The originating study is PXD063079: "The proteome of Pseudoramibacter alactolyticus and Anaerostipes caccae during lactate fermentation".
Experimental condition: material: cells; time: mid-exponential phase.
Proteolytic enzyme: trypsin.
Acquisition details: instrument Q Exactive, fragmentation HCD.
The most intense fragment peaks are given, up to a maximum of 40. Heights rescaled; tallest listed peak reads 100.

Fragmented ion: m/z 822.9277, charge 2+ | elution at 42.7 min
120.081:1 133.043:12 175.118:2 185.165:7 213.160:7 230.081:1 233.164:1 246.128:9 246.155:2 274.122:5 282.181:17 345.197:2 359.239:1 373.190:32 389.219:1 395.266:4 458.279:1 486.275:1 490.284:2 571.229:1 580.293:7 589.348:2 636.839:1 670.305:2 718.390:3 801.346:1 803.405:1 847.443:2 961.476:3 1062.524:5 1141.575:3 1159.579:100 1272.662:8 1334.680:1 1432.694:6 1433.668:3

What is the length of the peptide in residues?
A total of 14 residues.

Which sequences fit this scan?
{"VLC[+57.0215]IPTNEEVMIAR": "99%"}

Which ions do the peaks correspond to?
* 133.043 = imm(C(cam))
* 175.118 = y1+
* 185.165 = a2+
* 213.160 = b2+
* 246.128 = int. LC[+57.0215]-CO
* 246.155 = y2+
* 274.122 = int. LC[+57.0215]
* 345.197 = a3+
* 359.239 = y3+
* 373.190 = b3+
* 458.279 = a4+
* 486.275 = b4+
* 490.284 = y4+
* 580.293 = y10++
* 589.348 = y5+
* 636.839 = y11++
* 670.305 = int. PTNEEV
* 718.390 = y6+
* 847.443 = y7+
* 961.476 = y8+
* 1062.524 = y9+
* 1141.575 = y10-H2O+
* 1159.579 = y10+
* 1272.662 = y11+
* 1432.694 = y12+

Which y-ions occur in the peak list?
y1, y2, y3, y4, y5, y6, y7, y8, y9, y10, y11 and y12.

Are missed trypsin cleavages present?
It has none.